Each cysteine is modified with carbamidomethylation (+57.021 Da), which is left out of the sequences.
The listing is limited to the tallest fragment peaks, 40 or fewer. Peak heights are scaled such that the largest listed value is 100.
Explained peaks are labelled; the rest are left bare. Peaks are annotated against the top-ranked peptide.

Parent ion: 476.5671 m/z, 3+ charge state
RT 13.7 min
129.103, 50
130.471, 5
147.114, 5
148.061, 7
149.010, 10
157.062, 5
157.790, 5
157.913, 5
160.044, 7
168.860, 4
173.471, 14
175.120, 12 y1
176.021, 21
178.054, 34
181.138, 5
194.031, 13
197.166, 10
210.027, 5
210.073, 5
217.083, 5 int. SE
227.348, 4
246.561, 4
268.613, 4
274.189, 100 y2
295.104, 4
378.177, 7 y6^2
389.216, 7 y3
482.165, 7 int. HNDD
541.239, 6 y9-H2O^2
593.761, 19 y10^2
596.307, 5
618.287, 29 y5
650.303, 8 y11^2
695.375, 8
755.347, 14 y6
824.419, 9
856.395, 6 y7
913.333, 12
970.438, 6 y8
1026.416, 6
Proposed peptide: KLSENTHNDDVR
Conf.: 99%
Modifications: none
Calculated mass: 1426.6801 Da
Precursor mass error: -0.4 ppm
Cleavages seen: 9 of 11
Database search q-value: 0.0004
Measured neutral mass: 1426.679 Da

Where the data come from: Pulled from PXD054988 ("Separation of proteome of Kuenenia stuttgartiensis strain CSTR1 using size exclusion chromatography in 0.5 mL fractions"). The sample was taken from Candidatus Kuenenia stuttgartensis. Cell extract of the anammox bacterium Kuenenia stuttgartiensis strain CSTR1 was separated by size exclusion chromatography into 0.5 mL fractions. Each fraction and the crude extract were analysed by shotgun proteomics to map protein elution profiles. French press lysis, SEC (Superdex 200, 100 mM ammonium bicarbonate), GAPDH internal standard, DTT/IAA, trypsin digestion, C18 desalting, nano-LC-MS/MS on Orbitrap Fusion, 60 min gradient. Experimental condition: run type: fraction series; strain: CSTR1; material: cell extract; extract: size exclusion fraction F4 (0.5 mL); fraction: F4. Proteolytic enzyme: trypsin. The measurements used Orbitrap Fusion as the mass spectrometer and HCD for fragmentation.